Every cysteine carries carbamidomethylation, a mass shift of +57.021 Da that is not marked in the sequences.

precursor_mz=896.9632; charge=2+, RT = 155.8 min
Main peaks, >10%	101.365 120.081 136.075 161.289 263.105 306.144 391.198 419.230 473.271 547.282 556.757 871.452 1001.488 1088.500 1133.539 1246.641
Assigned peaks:
m/z 263.105: y2 +PM(ox)
m/z 391.198: y3 +K
m/z 1133.539: y11
m/z 1246.641: y12 +I
m/z 306.144: b3 +TGF
m/z 419.230: b4 +I
m/z 547.282: b5 +Q
m/z 120.081: F immonium
Interpretation: TGFIQIGTDGGLLEKPM(ox) (90%)
Modified residues: oxidation on M17 | Calculated monoisotopic mass: 1791.9077 Da | Bonds covered: 6 of 16 | Organism: Physcomitrium patens | Termini: one end was not made by the enzyme

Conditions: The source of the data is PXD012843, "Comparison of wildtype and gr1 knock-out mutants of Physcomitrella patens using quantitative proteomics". Sample organism: Physcomitrium patens. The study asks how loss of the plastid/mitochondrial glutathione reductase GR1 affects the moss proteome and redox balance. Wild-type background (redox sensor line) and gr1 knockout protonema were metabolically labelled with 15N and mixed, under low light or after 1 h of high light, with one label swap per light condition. The sample: material: protonema; treatment: high light; time: 1 h; mixed genotypes: wild type background (plastid roGFP2 sensor line) and gr1 knockout. Digestion protease: trypsin. The measurements used Q Exactive as the mass spectrometer and HCD for fragmentation.